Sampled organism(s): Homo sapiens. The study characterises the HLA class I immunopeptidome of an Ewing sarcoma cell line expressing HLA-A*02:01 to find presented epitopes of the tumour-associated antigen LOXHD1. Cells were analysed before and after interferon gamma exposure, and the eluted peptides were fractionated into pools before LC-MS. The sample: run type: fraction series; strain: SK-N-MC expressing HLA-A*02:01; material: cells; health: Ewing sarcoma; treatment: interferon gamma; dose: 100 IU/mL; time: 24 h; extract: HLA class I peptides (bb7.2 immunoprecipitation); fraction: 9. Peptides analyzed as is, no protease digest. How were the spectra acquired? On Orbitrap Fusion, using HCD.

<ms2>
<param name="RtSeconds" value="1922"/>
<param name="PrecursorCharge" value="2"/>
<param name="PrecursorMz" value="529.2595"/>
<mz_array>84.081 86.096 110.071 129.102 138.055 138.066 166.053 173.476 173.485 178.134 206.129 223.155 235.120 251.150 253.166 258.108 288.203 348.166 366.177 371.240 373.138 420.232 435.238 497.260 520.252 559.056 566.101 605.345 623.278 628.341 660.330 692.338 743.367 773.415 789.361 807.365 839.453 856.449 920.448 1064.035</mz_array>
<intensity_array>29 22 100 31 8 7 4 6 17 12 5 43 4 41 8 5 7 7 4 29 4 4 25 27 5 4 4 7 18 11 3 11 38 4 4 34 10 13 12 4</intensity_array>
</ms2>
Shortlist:
* HLDAADLRM[+15.9949] (0.99)
Mods: oxidation on M9 | Theoretical neutral mass: 1056.5022 Da | Mass error: +2.1 ppm | Matched intensity: 73% | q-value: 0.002 | Protein: Neurogenic locus notch homolog protein 1 (NOTCH1, P46531) | Neutral mass: 1056.504 Da | Residues the ladder does not order: A4-D6, L7-R8
Labelled peaks:
166.053  y1
435.238  y3
692.338  y6
807.365  y7
920.448  y8
251.150  b2
366.177  b3
623.278  b6
371.240  y3-CH4SO
628.341  y6-CH4SO
743.367  y7-CH4SO
789.361  y7-H2O
856.449  y8-CH4SO
348.166  b3-H2O
223.155  a2
497.260  prec-CH4SO++
520.252  prec-H2O++
258.108  internal DAA
373.138  internal DAAD
86.096  imm L/I
110.071  imm H